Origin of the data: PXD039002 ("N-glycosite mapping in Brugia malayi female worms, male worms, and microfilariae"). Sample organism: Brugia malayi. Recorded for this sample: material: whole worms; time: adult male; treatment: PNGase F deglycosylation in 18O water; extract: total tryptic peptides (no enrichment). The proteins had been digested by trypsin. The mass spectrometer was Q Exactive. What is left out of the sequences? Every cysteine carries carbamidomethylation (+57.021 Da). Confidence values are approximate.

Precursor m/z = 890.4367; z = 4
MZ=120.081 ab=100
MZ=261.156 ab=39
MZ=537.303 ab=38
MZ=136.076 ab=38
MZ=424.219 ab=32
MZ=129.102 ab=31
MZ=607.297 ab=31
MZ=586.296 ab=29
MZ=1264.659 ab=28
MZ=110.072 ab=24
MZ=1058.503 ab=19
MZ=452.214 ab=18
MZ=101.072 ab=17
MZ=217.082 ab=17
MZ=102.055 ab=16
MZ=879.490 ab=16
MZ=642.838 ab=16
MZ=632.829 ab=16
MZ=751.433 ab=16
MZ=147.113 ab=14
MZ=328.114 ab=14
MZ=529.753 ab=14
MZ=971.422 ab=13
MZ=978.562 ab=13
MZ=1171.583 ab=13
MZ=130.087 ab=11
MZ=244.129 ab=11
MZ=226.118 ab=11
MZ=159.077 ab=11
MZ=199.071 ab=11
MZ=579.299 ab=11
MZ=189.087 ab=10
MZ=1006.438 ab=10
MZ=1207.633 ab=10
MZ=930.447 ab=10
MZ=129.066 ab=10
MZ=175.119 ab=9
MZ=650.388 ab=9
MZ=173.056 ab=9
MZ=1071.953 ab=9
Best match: GQGGVHAPPEQLIFESEESFGVGNNVQTILYNK
Match confidence: fairly high, 90%
PTMs: none | Molecular formula: C158H240N42O52 | Calculated mass: 3557.7427 Da | Explained intensity: 81% | Bond coverage: 13 of 32 | Protein's organism: Brugia malayi | Precursor neutral mass: 3557.718 Da
Peaks accounted for: immonium Q = 101.072, immonium E = 102.055, immonium H = 110.072, immonium F = 120.081, y1-H2O = 129.102, y1-NH3 = 130.087, immonium Y = 136.076, y1 = 147.113, int(ES-CO) = 189.087, int(ES-H2O) = 199.071, int(ES) = 217.082, y2-NH3 = 244.129, y2 = 261.156, y3 = 424.219, int(PPEQ) = 452.214, b11++ = 529.753, y4 = 537.303, a7 = 579.299, b12++ = 586.296, b7 = 607.297, b13++ = 642.838, y5 = 650.388, y6 = 751.433, y7 = 879.490, b10 = 930.447, y8 = 978.562, b11 = 1058.503, b12 = 1171.583